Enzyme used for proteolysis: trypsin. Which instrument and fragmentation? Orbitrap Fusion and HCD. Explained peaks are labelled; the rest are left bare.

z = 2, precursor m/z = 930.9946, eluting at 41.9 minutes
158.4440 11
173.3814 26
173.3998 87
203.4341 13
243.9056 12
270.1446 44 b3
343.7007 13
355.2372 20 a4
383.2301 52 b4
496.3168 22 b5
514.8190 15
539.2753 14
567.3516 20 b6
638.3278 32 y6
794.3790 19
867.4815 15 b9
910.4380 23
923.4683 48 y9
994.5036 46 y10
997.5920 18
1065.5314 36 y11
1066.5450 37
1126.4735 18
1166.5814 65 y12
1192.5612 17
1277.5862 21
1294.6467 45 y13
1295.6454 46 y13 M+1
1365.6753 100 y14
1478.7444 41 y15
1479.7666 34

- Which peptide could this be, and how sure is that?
  TPALIAQTAAGLDYVSGGR, probability 0.99

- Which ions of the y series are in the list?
  y6, y9, y10, y11, y12, y13, y14 and y15.

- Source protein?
  Phthiodiolone/phenolphthiodiolone dimycocerosates ketoreductase (FEAC_23860, A0A0D8FSH7), residues 68 to 86.

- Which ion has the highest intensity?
  Identity of m/z 1365.6753: y14 - the last 14 residues (AQTAAGLDYVSGGR), charge 1+.